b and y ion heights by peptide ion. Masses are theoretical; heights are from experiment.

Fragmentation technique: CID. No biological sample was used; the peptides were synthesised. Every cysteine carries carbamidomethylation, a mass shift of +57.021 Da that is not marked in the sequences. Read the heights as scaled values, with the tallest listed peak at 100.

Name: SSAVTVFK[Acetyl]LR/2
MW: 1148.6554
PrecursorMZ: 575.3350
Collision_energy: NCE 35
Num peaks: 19
175.119 4 y1
246.108 11 b3
288.203 16 y2
345.177 22 b4
403.250 2 y6++
431.737 1 b8++
446.225 15 b5
452.784 3 y7++
458.309 26 y3
488.303 10 y8++
531.819 2 y9++
545.293 37 b6
605.377 100 y4
692.361 9 b7
704.445 33 y5
805.493 83 y6
862.467 12 b8
904.561 11 y7
975.599 17 y8

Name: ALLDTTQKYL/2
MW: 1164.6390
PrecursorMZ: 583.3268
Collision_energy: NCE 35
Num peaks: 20
185.128 8 b2
295.165 33 y2
298.213 11 b3
413.239 8 b4
423.260 19 y3
434.724 3 y7++
436.248 42 b8++
491.266 33 y8++
514.287 14 b5
517.779 83 b9++
547.808 8 y9++
551.319 25 y4
615.335 6 b6
652.366 17 y5
743.393 25 b7
753.414 17 y6
868.441 33 y7
871.488 100 b8
981.525 28 y8
1034.552 53 b9

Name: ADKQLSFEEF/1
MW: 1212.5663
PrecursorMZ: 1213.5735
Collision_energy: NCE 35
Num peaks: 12
443.225 6 b4
556.309 17 b5
571.240 3 y4
643.341 17 b6
658.272 2 y5
771.356 12 y6
790.409 36 b7
899.415 12 y7
919.452 53 b8
1027.510 48 y8
1048.495 100 b9
1142.536 3 y9

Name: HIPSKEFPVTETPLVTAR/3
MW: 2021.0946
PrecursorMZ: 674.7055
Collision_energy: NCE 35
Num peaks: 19
223.640 6 y4++
251.150 11 b2
328.708 1 y6++
518.285 3 b9++
559.356 1 y5
568.809 2 b10++
592.338 3 y11++
633.330 2 b11++
656.409 12 y6
665.872 4 y12++
757.457 4 y7
794.441 1 y14++
837.957 2 y15++
838.456 2 b15++
839.441 2 b7
886.499 100 y8
943.025 4 y17++
987.547 5 y9
1183.668 4 y11

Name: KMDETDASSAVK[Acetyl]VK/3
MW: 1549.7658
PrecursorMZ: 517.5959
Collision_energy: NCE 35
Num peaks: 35
147.113 2 y1
246.181 38 y2
252.610 4 b4++
258.181 11 y4++
260.143 4 b2
293.700 15 y5++
303.134 1 b5++
337.216 51 y6++
360.647 5 b6++
375.170 4 b3
380.732 37 y7++
396.166 27 b7++
416.287 100 y3
439.682 61 b8++
473.764 72 y9++
483.198 32 b9++
504.212 14 b4
515.355 3 y4
524.288 1 y10++
568.250 69 b11++
586.392 92 y5
588.809 6 y11++
605.260 9 b5
646.322 5 y12++
653.303 29 b12++
673.424 69 y6
702.837 77 b13++
711.843 7 y13++
720.287 20 b6
760.456 24 y7
791.324 40 b7
831.493 2 y8
878.356 30 b8
965.388 10 b9
1036.425 10 b10

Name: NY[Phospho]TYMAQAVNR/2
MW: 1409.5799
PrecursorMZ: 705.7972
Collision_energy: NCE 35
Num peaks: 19
289.162 28 y2
329.685 13 y6++
358.080 44 b2
388.230 24 y3
459.128 86 b3
476.737 1 y8++
527.261 2 y9++
587.326 56 y5
622.191 22 b4
648.776 7 y10++
658.363 100 y6
753.231 39 b5
789.404 57 y7
824.268 29 b6
952.327 83 b7
1023.364 22 b8
1053.515 83 y9
1122.433 36 b9
1236.475 14 b10

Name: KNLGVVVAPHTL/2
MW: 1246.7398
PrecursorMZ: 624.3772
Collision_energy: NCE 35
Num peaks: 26
233.150 6 y2
243.145 7 b2
306.197 2 b6++
355.732 2 b7++
356.229 9 b3
368.721 1 y7++
370.208 23 y3
391.250 1 b8++
413.251 4 b4
467.261 65 y4
503.308 1 y10++
508.306 63 b10++
512.319 65 b5
538.298 60 y5
558.830 85 b11++
611.388 26 b6
637.367 26 y6
710.456 77 b7
736.435 83 y7
781.493 100 b8
835.504 8 y8
878.546 12 b9
892.525 26 y9
1005.609 19 y10
1015.605 18 b10
1119.652 42 y11

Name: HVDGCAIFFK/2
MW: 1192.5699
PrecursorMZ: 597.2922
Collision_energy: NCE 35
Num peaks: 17
237.135 29 b2
294.181 9 y2
352.162 5 b3
377.171 2 b7++
441.250 17 y3
450.705 2 b8++
554.334 3 y4
569.214 5 b5
625.371 3 y5
640.251 6 b6
753.335 23 b7
785.401 2 y6
842.423 18 y7
900.403 22 b8
957.450 100 y8
1047.472 11 b9
1056.518 24 y9

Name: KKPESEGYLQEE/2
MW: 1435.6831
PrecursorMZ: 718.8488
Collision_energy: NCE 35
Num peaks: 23
257.197 5 b2
277.103 4 y2
354.250 1 b3
405.162 7 y3
483.293 8 b4
516.772 4 b9++
518.246 7 y4
570.325 5 b5
580.801 27 b10++
645.322 100 b11++
654.801 6 y11++
681.309 5 y5
699.367 17 b6
738.330 4 y6
756.389 5 b7
867.373 2 y7
919.452 25 b8
954.405 10 y8
1032.536 43 b9
1160.595 39 b10
1180.500 47 y10
1289.637 2 b11
1308.595 9 y11

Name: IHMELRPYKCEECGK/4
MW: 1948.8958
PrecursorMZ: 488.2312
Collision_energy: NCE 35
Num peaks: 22
251.150 13 b2
364.165 3 y3
382.191 5 b3
390.713 2 b6++
391.644 8 y6++
443.558 1 b10+++
455.691 2 y7++
480.564 55 y11+++
493.208 2 y4
511.233 7 b4
520.771 2 b8++
523.578 5 y12+++
567.258 100 y13+++
584.818 2 b9++
585.750 6 y9++
601.937 1 b14+++
622.250 3 y5
720.342 5 y11++
782.281 3 y6
784.863 5 y12++
850.384 2 y13++
918.913 1 y14++

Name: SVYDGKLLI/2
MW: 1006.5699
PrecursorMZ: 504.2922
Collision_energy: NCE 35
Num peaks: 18
187.108 24 b2
243.686 30 y4++
245.186 4 y2
350.171 7 b3
358.270 2 y3
382.203 2 b7++
411.242 32 y7++
438.745 19 b8++
460.776 5 y8++
465.198 9 b4
486.365 19 y4
522.219 2 b5
543.386 9 y5
650.314 2 b6
658.413 15 y6
763.398 7 b7
821.477 100 y7
876.483 40 b8

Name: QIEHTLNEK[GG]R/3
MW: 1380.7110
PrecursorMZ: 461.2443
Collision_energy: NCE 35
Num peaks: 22
175.119 6 y1
209.132 5 y2++
242.150 5 b2
273.653 8 y3++
305.153 2 b5++
330.675 37 y4++
361.695 6 b6++
387.217 13 y5++
417.257 100 y2
437.741 29 y6++
483.238 4 b8++
506.270 9 y7++
508.251 2 b4
546.299 25 y3
570.791 28 y8++
604.307 2 b9++
609.299 3 b5
627.333 5 y9++
660.342 90 y4
722.383 2 b6
773.426 8 y5
874.474 2 y6

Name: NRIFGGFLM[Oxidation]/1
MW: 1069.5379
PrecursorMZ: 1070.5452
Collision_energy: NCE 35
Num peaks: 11
384.235 3 b3
483.227 2 y4
531.304 5 b4
540.249 4 y5
588.325 7 b5
645.347 5 b6
687.317 7 y6
792.415 19 b7
800.401 4 y7
905.499 100 b8
956.502 3 y8